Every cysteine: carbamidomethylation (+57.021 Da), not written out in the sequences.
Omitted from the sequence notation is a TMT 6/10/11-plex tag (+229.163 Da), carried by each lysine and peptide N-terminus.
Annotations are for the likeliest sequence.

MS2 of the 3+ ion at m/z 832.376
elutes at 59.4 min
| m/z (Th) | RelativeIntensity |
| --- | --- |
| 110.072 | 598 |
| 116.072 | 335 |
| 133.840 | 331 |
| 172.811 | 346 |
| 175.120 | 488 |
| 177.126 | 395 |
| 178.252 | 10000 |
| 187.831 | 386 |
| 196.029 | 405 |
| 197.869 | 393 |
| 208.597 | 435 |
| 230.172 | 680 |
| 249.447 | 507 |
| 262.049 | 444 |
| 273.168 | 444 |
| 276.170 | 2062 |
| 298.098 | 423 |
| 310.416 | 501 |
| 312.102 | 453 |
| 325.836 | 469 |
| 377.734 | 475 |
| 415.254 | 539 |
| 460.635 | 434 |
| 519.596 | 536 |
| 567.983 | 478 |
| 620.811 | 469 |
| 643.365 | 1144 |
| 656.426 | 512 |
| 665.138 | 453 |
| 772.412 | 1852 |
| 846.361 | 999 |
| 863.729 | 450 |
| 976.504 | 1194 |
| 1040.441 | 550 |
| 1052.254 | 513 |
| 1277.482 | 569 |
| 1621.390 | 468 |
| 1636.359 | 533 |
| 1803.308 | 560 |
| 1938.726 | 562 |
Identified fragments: imm H = 110.072 | y1 = 175.120 | whole tag = 230.172 | y2 = 276.170 | b2 = 415.254 | b4 = 643.365 | b5 = 772.412 | y7 = 846.361 | b7 = 976.504 | y9 = 1040.441
ID: ANLDEFGM[Oxidation]GSSTGHSACHDTR
Posterior probability: 0.90
Elemental formula: C97[13C]4H156N31[15N]O38S2
Theoretical neutral mass: 2494.0804 Da
Share of listed intensity explained: 30%
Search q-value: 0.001
From protein: Glutamyl-tRNA(Gln) amidotransferase subunit A (gatA, B8FXM3)
Position in protein: 122-142
Taxon: Desulfitobacterium hafniense
Measured neutral mass: 2494.106 Da

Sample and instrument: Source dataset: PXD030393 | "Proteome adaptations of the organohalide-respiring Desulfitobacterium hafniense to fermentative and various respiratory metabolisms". organism=Desulfitobacterium hafniense DCB-2. Conditions of this sample: strain: DCB-2; material: cells; extract: OFF-Gel peptide fraction; fraction: 05. Digestion was done with trypsin. Spectra were recorded on Orbitrap Fusion Lumos using HCD fragmentation.